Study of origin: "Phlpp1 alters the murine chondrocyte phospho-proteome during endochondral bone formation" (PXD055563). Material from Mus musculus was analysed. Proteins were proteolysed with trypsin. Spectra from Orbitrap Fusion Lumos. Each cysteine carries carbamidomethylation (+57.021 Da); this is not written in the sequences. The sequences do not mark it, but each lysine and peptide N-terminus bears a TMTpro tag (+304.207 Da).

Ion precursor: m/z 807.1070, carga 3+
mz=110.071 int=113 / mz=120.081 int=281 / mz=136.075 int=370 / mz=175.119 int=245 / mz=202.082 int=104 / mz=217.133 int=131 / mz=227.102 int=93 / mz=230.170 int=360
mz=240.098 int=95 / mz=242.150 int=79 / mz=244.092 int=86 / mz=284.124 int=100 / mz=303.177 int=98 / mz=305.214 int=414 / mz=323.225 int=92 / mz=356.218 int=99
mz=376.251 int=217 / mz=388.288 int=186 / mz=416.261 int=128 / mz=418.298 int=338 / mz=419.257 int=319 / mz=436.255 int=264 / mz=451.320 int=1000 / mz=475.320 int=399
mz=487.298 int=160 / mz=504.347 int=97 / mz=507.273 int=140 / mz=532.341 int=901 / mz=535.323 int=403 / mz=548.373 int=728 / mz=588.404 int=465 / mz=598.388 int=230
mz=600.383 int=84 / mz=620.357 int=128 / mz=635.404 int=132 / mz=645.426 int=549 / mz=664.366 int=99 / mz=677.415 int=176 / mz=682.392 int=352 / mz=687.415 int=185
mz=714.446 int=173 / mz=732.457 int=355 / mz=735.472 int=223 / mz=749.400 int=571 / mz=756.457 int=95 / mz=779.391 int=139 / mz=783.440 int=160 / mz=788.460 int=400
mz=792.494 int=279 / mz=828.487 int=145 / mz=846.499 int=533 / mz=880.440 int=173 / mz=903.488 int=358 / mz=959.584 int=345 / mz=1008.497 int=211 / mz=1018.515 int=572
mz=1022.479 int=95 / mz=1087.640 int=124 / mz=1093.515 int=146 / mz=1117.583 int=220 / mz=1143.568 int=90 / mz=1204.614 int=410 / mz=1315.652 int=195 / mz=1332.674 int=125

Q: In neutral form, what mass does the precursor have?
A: 2418.299 Da, calculated as (m/z − 1.00728) × 3.

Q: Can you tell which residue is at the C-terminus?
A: Arginine, written R.

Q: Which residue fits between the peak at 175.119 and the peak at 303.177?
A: Spacing 128.058 -> glutamine (Q), residue mass 128.059.

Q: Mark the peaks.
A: {"y(1) +R": 175.119, "y(2) +Q": 303.177, "y(3) +I": 416.261, "y(4) +A": 487.298, "y(5) +L": 600.383, "y(6) +S": 687.415, "y(7) +T": 788.460, "y(8) +D": 903.488, "y(9) +D": 1018.515, "y(10) +V": 1117.583, "y(11) +S": 1204.614, "y(12) +Q": 1332.674, "b(1) +N": 419.257, "b(2) +L": 532.341, "b(3) +I": 645.426, "b(4) +S": 732.457, "b(5) +N": 846.499, "b(6) +L": 959.584, "b(7) +Q": 1087.640, "y(12)-NH3": 1315.652, "b(4)-H2O": 714.446, "b(5)-H2O": 828.487, "a(2)": 504.347, "internal SN": 202.082, "internal LQ": 242.150, "tag ion": 305.214}

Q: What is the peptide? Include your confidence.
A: NLISNLQQSVDDTSLAIQR
Estimated probability: 99%

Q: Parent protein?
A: Collectin-12 (Colec12, Q8K4Q8), residues 218 to 236.

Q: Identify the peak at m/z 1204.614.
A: The ion y(11) gives the peak at m/z 1204.614; it corresponds to the last 11 residues (SVDDTSLAIQR), charge 1+.

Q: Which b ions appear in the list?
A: b1, b2, b3, b4, b5, b6 and b7.